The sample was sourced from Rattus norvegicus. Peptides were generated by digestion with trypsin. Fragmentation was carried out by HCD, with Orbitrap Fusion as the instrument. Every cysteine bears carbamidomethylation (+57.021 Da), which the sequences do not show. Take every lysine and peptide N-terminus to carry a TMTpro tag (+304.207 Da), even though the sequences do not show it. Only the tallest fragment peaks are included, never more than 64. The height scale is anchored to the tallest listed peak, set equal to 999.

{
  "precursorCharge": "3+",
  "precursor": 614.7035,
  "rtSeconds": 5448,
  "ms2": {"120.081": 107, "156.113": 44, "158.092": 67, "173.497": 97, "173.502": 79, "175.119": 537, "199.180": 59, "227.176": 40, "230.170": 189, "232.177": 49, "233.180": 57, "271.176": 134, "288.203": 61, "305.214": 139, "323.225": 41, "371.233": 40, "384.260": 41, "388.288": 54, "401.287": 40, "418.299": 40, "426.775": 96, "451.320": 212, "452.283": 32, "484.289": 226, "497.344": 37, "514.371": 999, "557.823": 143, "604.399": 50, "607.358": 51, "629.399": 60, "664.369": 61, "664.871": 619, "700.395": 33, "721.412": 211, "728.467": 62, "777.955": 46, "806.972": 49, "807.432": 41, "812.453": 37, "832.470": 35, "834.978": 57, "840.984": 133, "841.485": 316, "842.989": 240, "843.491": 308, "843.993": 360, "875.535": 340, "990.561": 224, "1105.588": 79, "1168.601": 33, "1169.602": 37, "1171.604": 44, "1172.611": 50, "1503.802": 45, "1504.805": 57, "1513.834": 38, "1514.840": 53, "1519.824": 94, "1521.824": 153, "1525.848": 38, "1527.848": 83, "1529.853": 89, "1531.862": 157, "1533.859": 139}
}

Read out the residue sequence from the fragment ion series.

With a charge of 3+, the precursor at m/z 614.7035 amounts to 1841.089 Da as a neutral molecule.

y ladder (C-terminus first), start = water + proton (19.018):
y1 175.119: +156.101 = R
y2 288.203: +113.084 = L/I
y3 401.287: +113.084 = L/I
y4 514.371: +113.084 = L/I
y5 629.399: +115.028 = D
y6 728.467: +99.068 = V
y7 875.535: +147.068 = F
y8 990.561: +115.026 = D
y9 1105.588: +115.027 = D
Last y -> MH+ (whole peptide): 736.51 = K(+304.21) with the terminal +304.21

The match is KDDFVDLLLR (calculated mass 1841.091 Da). These steps cannot tell L from I.

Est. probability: 99%
Fragment annotation:
- imm F, 120.081
- y1-NH3, 158.092
- y1, 175.119
- LL-CO internal, 199.180
- LL internal, 227.176
- y2-NH3, 271.176
- y2, 288.203
- intact tag, 305.214
- y3-NH3, 384.260
- y3, 401.287
- b2++, 426.775
- b3++, 484.289
- y4-NH3, 497.344
- y4, 514.371
- b4++, 557.823
- b5++, 607.358
- y5, 629.399
- b6++, 664.871
- b7++, 721.412
- y6, 728.467
- b8++, 777.955
- y7, 875.535
- y8, 990.561
- y9, 1105.588